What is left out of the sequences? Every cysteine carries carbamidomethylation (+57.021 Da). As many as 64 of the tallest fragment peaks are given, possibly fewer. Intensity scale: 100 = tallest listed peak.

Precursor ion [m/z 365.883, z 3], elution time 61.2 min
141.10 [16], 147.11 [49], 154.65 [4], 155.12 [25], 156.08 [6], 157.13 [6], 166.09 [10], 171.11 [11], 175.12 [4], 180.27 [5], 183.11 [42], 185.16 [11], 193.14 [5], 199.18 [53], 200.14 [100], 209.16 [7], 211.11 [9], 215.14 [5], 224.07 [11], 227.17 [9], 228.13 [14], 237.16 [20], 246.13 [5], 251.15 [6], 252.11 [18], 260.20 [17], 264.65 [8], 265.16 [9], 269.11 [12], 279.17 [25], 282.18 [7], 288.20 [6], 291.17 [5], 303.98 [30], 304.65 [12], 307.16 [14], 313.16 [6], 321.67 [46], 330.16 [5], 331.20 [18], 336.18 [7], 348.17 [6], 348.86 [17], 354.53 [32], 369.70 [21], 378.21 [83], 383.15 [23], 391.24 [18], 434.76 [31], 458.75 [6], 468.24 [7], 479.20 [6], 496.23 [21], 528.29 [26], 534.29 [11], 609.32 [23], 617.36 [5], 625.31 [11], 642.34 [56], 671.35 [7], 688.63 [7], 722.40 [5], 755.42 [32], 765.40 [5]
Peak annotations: y1 (147.11) | int LL-28 (199.18) | a2 (200.14) | b2-17 (211.11) | int LL (227.17) | b2 (228.13) | int NH (252.11) | y2 (260.20) | y4(2+) (264.65) | int HM (269.11) | y5-17(2+) (313.16) | y5(2+) (321.67) | y6-17(2+) (369.70) | y6(2+) (378.21) | int NHM (383.15) | y3 (391.24) | y7(2+) (434.76) | int LNHM (496.23) | y4 (528.29) | y5-17 (625.31) | y5 (642.34) | y6 (755.42)
Top hit: NLLLNHMIK, high
PTMs: none
Elemental formula: C49H86N14O12S
Calculated monoisotopic mass: 1094.6270 Da
Intensity explained: 58%
Cleavages seen: 7 of 8
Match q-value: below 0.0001
Precursor neutral mass: 1094.627 Da

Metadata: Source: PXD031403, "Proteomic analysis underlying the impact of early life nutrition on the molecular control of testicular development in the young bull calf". Sampled organism(s): Bos taurus. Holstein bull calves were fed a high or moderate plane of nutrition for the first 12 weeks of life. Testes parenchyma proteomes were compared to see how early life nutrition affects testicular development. Conditions of this sample: material: testes parenchyma. Digested with trypsin. Instrument and fragmentation method: Q Exactive, HCD.